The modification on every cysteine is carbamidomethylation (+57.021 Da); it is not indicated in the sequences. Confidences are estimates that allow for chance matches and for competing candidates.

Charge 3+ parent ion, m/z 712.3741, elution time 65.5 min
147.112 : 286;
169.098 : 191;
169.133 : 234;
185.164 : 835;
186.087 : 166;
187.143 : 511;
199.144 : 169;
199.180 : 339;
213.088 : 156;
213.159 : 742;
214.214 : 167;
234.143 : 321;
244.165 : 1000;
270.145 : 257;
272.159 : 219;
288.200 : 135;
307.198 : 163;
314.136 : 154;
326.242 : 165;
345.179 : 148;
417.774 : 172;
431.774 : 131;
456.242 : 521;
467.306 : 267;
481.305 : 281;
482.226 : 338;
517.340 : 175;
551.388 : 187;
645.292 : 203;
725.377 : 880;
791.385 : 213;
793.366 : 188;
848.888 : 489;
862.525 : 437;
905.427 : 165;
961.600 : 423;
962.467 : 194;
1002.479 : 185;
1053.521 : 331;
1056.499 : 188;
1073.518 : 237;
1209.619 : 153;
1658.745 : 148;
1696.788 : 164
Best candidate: VILIDGGDSAW[Oxidation]RLDFVQSK (prob. 35%)
Peak identities: [(147.112, "y1"), (185.164, "a2"), (213.159, "b2"), (234.143, "y2"), (326.242, "b3"), (345.179, "y3-NH3"), (791.385, "y14^2+"), (848.888, "y15^2+"), (905.427, "y16^2+"), (1696.788, "y15")]

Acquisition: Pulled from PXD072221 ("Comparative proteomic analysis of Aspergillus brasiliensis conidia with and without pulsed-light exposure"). This sample is of Aspergillus brasiliensis CBS 101740 origin. Sample details: strain: CBS 101740; material: conidia; treatment: pulsed light; dose: 1.24 J/cm2. The sample was digested using trypsin. Mass spectrometer: Q Exactive HF.